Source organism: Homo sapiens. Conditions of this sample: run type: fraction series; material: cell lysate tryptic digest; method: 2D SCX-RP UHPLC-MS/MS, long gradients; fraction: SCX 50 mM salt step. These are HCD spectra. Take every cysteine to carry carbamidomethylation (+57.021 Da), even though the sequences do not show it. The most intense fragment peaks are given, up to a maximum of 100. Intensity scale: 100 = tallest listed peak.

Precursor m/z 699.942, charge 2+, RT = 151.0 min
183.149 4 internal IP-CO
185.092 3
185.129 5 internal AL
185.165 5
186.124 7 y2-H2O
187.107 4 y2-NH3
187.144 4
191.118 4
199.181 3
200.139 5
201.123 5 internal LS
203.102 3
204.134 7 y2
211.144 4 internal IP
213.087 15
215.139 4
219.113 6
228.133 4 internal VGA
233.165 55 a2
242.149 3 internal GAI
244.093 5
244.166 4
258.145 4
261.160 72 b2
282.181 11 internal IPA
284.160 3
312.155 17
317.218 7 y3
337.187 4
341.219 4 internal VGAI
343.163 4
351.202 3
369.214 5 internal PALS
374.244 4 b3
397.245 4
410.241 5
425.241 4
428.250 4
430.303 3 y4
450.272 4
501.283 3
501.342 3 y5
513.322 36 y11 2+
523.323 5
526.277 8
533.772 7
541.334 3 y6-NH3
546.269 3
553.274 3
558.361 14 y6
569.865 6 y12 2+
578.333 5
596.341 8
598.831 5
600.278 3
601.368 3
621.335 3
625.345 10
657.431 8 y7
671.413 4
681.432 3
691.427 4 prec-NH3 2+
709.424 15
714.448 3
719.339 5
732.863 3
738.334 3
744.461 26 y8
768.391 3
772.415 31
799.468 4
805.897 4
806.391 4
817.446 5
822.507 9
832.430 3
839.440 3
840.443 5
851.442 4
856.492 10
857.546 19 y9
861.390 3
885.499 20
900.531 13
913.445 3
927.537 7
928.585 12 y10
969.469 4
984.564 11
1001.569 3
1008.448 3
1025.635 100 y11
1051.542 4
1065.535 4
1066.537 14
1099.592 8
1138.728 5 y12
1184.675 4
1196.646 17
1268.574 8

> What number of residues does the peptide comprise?
Residues: 14.

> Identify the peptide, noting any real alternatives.
  LFIPALSVGAIIGK 99%

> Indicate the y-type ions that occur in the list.
y2, y3, y4, y5, y6, y7, y8, y9, y10, y11 and y12.

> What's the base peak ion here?
What appears at m/z 1025.635 is y11, namely the last 11 residues (PALSVGAIIGK), charge 1+.

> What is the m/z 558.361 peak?
The m/z 558.361 peak is y6, meaning the last 6 residues (GAIIGK), charge 1+.

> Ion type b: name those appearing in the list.
b2 and b3.